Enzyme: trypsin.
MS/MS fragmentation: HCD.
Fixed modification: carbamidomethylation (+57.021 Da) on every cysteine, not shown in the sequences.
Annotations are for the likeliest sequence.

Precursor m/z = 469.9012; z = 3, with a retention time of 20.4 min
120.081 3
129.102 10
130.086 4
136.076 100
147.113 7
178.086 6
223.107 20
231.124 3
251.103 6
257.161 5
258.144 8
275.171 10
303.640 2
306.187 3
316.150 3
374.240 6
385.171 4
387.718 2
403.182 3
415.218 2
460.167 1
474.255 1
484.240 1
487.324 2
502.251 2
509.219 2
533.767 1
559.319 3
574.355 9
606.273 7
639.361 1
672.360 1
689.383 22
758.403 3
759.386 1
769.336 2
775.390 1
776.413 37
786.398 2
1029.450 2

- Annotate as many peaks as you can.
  [(147.113, "y1 +K"), (509.219, "y4 +CMA"), (606.273, "y5 +P"), (303.640, "y5^2"), (769.336, "y6 +Y"), (385.171, "y6^2"), (1029.450, "y8 +PY"), (639.361, "b5"), (129.102, "y1-H2O"), (130.086, "y1-NH3"), (460.167, "internal-PCMA"), (136.076, "imm. Y")]

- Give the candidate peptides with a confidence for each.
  {"LKHPYYPCMAK": "very strong"}

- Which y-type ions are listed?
  y1, y4, y5, y6 and y8.

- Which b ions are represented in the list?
  b5.

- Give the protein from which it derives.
  Ubiquitin carboxyl-terminal hydrolase 24 (USP24, Q9UPU5), residues 2153 to 2163.